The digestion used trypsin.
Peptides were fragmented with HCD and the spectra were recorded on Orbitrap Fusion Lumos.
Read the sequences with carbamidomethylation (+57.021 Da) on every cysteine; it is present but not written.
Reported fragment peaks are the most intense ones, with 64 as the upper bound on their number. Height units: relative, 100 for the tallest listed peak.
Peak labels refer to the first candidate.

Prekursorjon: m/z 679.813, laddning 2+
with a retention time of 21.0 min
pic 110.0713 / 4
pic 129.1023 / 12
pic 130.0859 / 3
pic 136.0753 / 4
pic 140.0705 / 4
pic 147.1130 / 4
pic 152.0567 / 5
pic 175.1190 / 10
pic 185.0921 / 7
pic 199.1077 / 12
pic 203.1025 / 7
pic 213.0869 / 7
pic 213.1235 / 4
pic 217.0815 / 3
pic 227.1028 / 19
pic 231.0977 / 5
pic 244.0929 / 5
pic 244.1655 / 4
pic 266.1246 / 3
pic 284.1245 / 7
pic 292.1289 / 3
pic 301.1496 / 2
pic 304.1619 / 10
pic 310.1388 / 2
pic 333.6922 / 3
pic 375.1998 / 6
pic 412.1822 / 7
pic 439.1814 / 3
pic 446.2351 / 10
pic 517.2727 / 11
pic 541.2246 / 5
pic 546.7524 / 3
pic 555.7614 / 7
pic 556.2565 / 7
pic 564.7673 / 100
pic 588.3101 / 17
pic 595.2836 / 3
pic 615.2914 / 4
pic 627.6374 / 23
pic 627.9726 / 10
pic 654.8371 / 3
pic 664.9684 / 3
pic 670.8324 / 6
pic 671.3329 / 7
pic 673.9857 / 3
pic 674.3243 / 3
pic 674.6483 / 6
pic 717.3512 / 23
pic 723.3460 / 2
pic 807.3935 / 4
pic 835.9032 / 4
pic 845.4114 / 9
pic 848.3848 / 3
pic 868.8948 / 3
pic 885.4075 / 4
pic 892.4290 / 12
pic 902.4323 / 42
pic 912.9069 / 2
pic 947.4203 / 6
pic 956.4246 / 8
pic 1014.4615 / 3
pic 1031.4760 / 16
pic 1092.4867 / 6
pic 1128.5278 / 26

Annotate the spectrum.
175.1190  y1 +R
304.1619  y2 +E
375.1998  y3 +A
446.2351  y4 +A
517.2727  y5 +A
588.3101  y6 +A
717.3512  y7 +E
845.4114  y8 +Q
902.4323  y9 +G
1031.4760  y10 +E
1128.5278  y11 +P
564.7673  y11²⁺
615.2914  y12²⁺ +T
231.0977  b2 +ET
885.4075  y9-NH3
555.7614  y11-H2O²⁺
556.2565  y11-NH3²⁺
213.0869  b2-H2O
310.1388  b3-H2O
439.1814  b4-H2O
203.1025  a2
199.1077  internal TP
227.1028  internal PE
284.1245  internal PEG
412.1822  internal PEGQ
541.2246  internal PEGQE

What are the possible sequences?
- ETPEGQEAAAAER (confident)

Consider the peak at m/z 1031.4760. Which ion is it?
m/z 1031.4760 = y10; the last 10 residues (EGQEAAAAER), charge 1+.

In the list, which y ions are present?
y1, y2, y3, y4, y5, y6, y7, y8, y9, y10, y11 and y12.

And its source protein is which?
Probable RNA polymerase II nuclear localization protein SLC7A6OS (Slc7a6os, Q7TPE5), residues 41 to 53.

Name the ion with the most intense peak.
The ion at m/z 564.7673 is y11²⁺, corresponding to the last 11 residues (PEGQEAAAAER), charge 2+.